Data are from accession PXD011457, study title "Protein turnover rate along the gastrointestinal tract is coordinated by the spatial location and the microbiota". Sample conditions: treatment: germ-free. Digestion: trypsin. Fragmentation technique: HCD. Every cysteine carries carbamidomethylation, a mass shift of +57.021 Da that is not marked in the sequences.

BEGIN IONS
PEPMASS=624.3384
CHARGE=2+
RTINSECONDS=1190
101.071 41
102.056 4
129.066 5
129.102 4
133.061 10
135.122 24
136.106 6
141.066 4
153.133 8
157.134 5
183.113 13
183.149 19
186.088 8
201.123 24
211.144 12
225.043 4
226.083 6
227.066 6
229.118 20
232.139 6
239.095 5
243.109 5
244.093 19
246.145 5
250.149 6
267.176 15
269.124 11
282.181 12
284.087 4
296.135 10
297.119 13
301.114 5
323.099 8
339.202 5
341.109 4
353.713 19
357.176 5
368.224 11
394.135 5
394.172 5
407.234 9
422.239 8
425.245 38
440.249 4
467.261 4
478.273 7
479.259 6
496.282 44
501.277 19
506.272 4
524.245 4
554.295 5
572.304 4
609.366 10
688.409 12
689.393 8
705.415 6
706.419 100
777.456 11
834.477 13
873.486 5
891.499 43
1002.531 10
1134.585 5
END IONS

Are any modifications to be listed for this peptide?
Yes. On the peptide: a heavy SILAC label on K13.

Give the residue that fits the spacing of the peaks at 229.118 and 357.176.
With a residue mass of 128.059, glutamine (Q) matches the gap of 128.058.

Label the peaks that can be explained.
{"y1 +K[Label:13C(6)]": 153.133, "y2 +N": 267.176, "y3 +T": 368.224, "y4 +G": 425.245, "y5 +A": 496.282, "y6 +L": 609.366, "y7 +P": 706.419, "y7(2+)": 353.713, "y8 +A": 777.456, "y9 +G": 834.477, "y10 +G": 891.499, "y12 +DQ": 1134.585, "b2 +LD": 229.118, "b3 +Q": 357.176, "y1-H2O": 135.122, "y1-NH3": 136.106, "y2-NH3": 250.149, "y4-H2O": 407.234, "y5-H2O": 478.273, "y5-NH3": 479.259, "y7-H2O": 688.409, "y7-NH3": 689.393, "y10-H2O": 873.486, "y11-NH3": 1002.531, "y11-H2O(2+)": 501.277, "b6-H2O": 524.245, "a2": 201.123, "int(GA)": 129.066, "int(PL-CO)": 183.149, "int(QG)": 186.088, "int(PL)": 211.144, "int(QGG)": 243.109, "int(DQ)": 244.093, "int(APL)": 282.181, "int(DQG)": 301.114, "int(GAPL)": 339.202, "int(PLAGT)": 440.249, "int(PLAGTN)": 554.295, "immonium Q": 101.071}

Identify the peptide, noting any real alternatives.
1. LDQGGAPLAGTNK[Label:13C(6)], probability 99%

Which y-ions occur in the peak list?
y1, y2, y3, y4, y5, y6, y7, y8, y9, y10 and y12.

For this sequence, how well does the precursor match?
Calculated m/z 624.3379 implies an error of +0.8 ppm.

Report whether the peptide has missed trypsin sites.
Count: 0.